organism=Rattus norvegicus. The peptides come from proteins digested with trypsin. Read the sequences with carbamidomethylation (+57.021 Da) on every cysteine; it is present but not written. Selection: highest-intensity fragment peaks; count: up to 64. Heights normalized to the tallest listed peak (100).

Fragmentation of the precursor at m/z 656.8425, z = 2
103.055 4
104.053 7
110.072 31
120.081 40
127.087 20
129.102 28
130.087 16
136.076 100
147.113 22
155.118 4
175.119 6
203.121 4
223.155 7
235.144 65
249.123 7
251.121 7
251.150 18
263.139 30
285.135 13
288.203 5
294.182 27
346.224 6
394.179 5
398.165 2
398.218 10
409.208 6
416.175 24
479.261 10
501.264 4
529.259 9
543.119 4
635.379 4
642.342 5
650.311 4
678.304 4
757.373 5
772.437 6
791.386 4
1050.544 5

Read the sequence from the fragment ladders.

The uncharged mass of the precursor at m/z 656.8425 (2+) is 1311.670 Da.

We read the y series from the C-terminus, starting from water plus a proton (19.018):
y1 147.113: +128.095 = K
y2 294.182: +147.069 = F
y3 409.208: +115.026 = a gap consistent with D
y5 635.379: +226.171 = a gap consistent with L/I + L/I
y6 772.437: +137.058 = H
y8 1050.544: +278.107 = maybe D + Y, or F + M; order not shown
Subtract the last y ion from the whole peptide (MH+): 262.13 = maybe V + Y; order not shown

b ions: N-terminus first, starting mass one proton (1.007):
b2 263.139: +262.132 = maybe V + Y; order not shown
b3 394.179: +131.040 = M
b5 678.304: +284.125 = maybe F + H; order not shown
b6 791.386: +113.082 = L/I

Between the cleavages of b 394.179 and y 772.437, by the precursor mass: 147.07 = F
Between the cleavages of b 791.386 and y 409.208, by the precursor mass: 113.09 = L/I

Sequence with mass gaps: [262.132 Da]MFHLL[115.026 Da]FK. L is written for L/I.

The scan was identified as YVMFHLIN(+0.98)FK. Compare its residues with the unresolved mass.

262.132 = YV (calculated 262.132)
115.026 = N(+0.98) (calculated 115.027)
Whole peptide: calculated 1311.669 Da, measured 1311.670.

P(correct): 99%
Annotated peaks: immonium M (104.053), immonium H (110.072), immonium F (120.081), y1-H2O (129.102), y1-NH3 (130.087), immonium Y (136.076), y1 (147.113), HL-CO internal (223.155), a2 (235.144), HL internal (251.150), b2 (263.139), FH internal (285.135), y2 (294.182), b3 (394.179), FHL internal (398.218), y3 (409.208), MFH internal (416.175), HLIN(+0.98) internal (479.261), MFHL internal (529.259), y5 (635.379), a5 (650.311), b5 (678.304), y6 (772.437), b6 (791.386), y8 (1050.544)